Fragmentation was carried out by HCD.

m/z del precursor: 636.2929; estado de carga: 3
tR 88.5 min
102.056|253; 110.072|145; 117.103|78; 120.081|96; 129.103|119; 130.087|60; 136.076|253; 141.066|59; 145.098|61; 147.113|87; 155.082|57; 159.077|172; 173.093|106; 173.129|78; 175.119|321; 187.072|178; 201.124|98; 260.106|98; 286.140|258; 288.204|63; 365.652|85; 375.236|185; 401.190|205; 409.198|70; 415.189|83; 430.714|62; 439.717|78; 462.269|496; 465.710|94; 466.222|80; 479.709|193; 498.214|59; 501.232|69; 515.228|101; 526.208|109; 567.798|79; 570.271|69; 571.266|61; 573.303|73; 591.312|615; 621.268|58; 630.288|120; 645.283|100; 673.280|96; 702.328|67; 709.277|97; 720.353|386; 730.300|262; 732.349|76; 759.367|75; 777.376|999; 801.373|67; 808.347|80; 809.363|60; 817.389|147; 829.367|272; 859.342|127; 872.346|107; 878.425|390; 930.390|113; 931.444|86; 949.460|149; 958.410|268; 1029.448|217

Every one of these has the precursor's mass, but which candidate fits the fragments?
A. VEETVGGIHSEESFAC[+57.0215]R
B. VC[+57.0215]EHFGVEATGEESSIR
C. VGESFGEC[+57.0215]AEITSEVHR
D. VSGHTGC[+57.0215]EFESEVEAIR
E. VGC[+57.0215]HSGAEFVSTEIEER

It's B: VC[+57.0215]EHFGVEATGEESSIR. b and y ions matched to peaks: 1 for A, 21 for B, 2 for C, 2 for D and 1 for E.

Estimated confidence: 0.99
Annotation: 102.06 = imm(E) | 110.07 = imm(H) | 120.08 = imm(F) | 141.07 = TG-H2O internal | 145.10 = AT-CO internal | 155.08 = AT-H2O internal | 159.08 = TG internal | 173.09 = AT internal | 173.13 = SI-CO internal | 175.12 = y1 | 187.07 = GE internal | 201.12 = SI internal | 260.11 = b2 | 286.14 = GVE internal | 288.20 = y2 | 365.65 = b6^2 | 375.24 = y3 | 415.19 = b7^2 | 430.71 = y8-H2O^2 | 439.72 = y8^2 | 462.27 = y4 | 479.71 = b8^2 | 498.21 = a4 | 515.23 = b9^2 | 526.21 = b4 | 573.30 = y5-H2O | 591.31 = y5 | 630.29 = prec-H2O^3 | 645.28 = a5 | 673.28 = b5 | 720.35 = y6 | 730.30 = b6 | 759.37 = y7-H2O | 777.38 = y7 | 801.37 = a7 | 829.37 = b7 | 878.43 = y8 | 931.44 = y9-H2O | 949.46 = y9 | 958.41 = b8 | 1029.45 = b9